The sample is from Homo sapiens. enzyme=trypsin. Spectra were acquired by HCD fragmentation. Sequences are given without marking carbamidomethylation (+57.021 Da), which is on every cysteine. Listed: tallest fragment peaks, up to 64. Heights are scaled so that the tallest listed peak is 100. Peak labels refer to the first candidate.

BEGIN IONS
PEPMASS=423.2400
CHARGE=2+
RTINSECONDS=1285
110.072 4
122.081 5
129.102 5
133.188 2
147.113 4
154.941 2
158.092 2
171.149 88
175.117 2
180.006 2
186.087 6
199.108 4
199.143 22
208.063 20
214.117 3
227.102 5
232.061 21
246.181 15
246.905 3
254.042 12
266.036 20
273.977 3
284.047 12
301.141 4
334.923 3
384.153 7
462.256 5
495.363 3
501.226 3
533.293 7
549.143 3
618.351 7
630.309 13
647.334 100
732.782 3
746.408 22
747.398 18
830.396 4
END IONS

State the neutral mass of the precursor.
Take the m/z, subtract 1.00728, multiply what remains by 2, and you get 844.465 Da.

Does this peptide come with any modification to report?
No, none to report.

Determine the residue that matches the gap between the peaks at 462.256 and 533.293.
Gap: 71.037 | Match: alanine (A) | Residue mass: 71.037

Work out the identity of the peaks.
y1-H2O: 129.10
y1: 147.11
NA-CO internal: 158.09
a2: 171.15
NA internal: 186.09
b2: 199.14
VN internal: 214.12
y2: 246.18
y4: 462.26
y5: 533.29
y6-NH3: 630.31
y6: 647.33
y7: 746.41

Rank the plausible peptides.
VVNASEVK 99%

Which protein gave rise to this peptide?
PR domain zinc finger protein 14 (PRDM14, Q9GZV8), residues 287 to 294.

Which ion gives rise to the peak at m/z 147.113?
m/z 147.113 = y1; the last residue (K), charge 1+.